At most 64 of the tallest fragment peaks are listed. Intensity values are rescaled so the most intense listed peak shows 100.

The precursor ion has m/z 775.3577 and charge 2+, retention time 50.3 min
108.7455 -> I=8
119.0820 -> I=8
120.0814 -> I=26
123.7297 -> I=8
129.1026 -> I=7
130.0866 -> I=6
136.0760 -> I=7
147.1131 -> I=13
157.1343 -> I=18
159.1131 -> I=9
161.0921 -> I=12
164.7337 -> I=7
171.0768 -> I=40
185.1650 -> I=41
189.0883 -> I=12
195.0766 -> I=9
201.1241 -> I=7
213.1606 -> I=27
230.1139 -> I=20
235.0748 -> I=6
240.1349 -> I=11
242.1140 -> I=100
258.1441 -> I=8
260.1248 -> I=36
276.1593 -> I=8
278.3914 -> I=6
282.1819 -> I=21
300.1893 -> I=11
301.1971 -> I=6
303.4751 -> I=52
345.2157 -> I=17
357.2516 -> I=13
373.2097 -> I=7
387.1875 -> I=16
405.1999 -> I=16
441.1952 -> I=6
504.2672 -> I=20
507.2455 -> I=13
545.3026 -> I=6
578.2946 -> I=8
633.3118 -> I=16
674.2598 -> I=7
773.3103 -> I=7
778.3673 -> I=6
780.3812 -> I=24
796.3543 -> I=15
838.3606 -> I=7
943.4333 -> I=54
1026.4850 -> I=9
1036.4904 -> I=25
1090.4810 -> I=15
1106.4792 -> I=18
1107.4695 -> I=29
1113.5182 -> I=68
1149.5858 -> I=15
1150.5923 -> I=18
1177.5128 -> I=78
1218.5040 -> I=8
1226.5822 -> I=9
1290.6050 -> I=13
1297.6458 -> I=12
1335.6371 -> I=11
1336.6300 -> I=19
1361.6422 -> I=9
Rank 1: STAISM[Oxidation]YFEVEEK
Reliability: high, 99%
Modified residues: oxidation on M6
Formula: C68H104N14O25S
Theoretical neutral mass: 1548.7018 Da
Precursor error: -0.6 ppm
Intensity explained: 56%
Cleavages seen: 11 of 12
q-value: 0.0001
Source protein: Eukaryotic translation elongation factor 2 (eEF2, P13060)
Species: Drosophila melanogaster
Peak annotations: 147.1131 [y1], 276.1593 [y2], 405.1999 [y3], 504.2672 [y4], 633.3118 [y5], 780.3812 [y6], 943.4333 [y7], 1090.4810 [y8], 1177.5128 [y9], 1290.6050 [y10], 1361.6422 [y11], 189.0883 [b2], 260.1248 [b3], 373.2097 [b4], 129.1026 [y1-H2O], 130.0866 [y1-NH3], 258.1441 [y2-H2O], 387.1875 [y3-H2O], 1026.4850 [y8-CH4SO], 1113.5182 [y9-CH4SO], 171.0768 [b2-H2O], 242.1140 [b3-H2O], 161.0921 [a2], 345.2157 [a4], 201.1241 [IS internal], 235.0748 [SM[Oxidation] internal], 120.0814 [imm(F)], 136.0760 [imm(Y)]

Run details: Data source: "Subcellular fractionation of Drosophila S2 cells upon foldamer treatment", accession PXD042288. Species: Drosophila melanogaster. Recorded for this sample: material: cultured cells; medium: Schneider's Drosophila medium; time: 48 h. Protein digestion was performed with trypsin. Instrument and fragmentation method: Q Exactive HF, HCD.